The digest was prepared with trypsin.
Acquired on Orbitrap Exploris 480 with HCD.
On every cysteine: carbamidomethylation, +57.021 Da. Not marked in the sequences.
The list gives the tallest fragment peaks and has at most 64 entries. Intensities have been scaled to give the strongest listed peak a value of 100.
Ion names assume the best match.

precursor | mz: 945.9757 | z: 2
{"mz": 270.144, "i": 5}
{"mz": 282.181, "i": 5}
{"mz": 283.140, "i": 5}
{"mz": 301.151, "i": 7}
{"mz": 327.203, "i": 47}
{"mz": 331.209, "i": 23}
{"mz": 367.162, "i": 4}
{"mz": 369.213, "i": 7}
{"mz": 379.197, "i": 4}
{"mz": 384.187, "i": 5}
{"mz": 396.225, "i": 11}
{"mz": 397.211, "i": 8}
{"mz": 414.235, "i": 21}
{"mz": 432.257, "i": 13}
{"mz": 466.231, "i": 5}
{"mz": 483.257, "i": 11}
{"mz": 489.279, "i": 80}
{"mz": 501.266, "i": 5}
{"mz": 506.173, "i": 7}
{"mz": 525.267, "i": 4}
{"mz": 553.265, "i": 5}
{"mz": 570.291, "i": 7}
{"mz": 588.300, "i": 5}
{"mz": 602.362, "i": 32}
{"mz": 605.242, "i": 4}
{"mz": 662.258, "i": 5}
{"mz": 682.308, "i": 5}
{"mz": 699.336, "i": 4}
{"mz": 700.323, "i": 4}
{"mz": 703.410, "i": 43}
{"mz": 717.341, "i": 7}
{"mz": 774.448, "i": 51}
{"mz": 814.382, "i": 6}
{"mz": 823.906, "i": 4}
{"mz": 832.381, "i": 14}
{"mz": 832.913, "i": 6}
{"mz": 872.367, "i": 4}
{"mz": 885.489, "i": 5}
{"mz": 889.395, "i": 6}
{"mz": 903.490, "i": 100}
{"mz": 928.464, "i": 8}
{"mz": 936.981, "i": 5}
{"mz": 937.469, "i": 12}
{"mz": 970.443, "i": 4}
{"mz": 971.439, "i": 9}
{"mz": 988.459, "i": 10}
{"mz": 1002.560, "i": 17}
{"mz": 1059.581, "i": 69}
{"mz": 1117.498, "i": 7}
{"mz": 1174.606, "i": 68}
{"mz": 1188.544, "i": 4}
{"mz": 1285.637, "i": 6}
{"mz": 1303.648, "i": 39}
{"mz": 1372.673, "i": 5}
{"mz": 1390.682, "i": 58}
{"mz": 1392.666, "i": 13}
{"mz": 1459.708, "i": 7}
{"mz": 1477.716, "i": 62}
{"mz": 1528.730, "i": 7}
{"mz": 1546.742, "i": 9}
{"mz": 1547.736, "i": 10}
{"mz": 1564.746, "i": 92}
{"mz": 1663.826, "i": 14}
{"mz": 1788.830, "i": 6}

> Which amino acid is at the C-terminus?
R (arginine).

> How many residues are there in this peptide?
Its length is 19 residues.

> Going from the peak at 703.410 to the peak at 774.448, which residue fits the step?
The distance between the peaks is 71.038, which fits the residue mass of alanine (A), 71.037.

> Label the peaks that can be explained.
- y3+ +GVR, 331.21
- y4+ +T, 432.26
- y5+ +G, 489.28
- y6+ +I, 602.36
- y7+ +T, 703.41
- y8+ +A, 774.45
- y9+ +E, 903.49
- y10+ +V, 1002.56
- y11+ +G, 1059.58
- y12+ +D, 1174.61
- y13+ +E, 1303.65
- y14+ +S, 1390.68
- y15+ +S, 1477.72
- y16+ +S, 1564.75
- y17+ +V, 1663.83
- b3+ +LNV, 327.20
- b4+ +S, 414.24
- b5+ +S, 501.27
- b6+ +S, 588.30
- b7+ +E, 717.34
- b9+ +DG, 889.40
- b10+ +V, 988.46
- b11+ +E, 1117.50
- b12+ +A, 1188.54
- y13-H2O+, 1285.64
- y14-H2O+, 1372.67
- y16-H2O+, 1546.74
- b4-H2O+, 396.23
- b4-NH3+, 397.21
- b5-H2O+, 483.26
- b6-H2O+, 570.29
- b7-H2O+, 699.34
- b9-NH3+, 872.37
- b10-H2O+, 970.44
- b10-NH3+, 971.44
- p-NH3++, 937.47
- internal NVS-H2O, 283.14
- internal NVS, 301.15
- y16-H2O+ 13C, 1547.74

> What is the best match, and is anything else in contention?
LNVSSSEDGVEATIGTGVR
Estimated probability: 99%

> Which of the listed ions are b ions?
b3, b4, b5, b6, b7, b9, b10, b11 and b12.

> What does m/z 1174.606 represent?
m/z 1174.606 is y12+: the last 12 residues (DGVEATIGTGVR), charge 1+.